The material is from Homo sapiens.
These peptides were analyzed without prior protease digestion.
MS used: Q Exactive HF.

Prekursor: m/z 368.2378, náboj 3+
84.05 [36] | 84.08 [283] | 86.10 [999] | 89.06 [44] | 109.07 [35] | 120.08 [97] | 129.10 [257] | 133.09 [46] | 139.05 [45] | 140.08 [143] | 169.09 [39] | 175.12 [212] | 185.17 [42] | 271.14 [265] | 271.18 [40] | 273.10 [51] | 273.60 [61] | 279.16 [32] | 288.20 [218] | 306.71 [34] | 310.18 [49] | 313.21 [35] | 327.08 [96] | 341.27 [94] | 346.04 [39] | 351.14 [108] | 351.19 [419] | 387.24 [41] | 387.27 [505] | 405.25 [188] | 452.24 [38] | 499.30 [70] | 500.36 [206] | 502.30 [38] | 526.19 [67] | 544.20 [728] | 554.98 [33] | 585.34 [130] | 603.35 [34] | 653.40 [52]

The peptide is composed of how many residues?
Residue count: 9.

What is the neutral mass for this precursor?
1101.692 Da [(m/z − 1.00728) × 3].

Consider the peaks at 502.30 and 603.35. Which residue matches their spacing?
Peak-to-peak difference 101.05; matches threonine (T), residue mass 101.05.

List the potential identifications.
KLYPTLVIR
Match probability: 0.99

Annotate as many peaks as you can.
84.08: imm(K-NH3) | 86.10: imm(L/I) | 175.12: y(1)+ | 271.18: y(2)-NH3+ | 288.20: y(2)+ | 387.24: b(3)-H2O+ | 387.27: y(3)+ | 405.25: b(3)+ | 500.36: y(4)+ | 502.30: b(4)+ | 585.34: b(5)-H2O+ | 603.35: b(5)+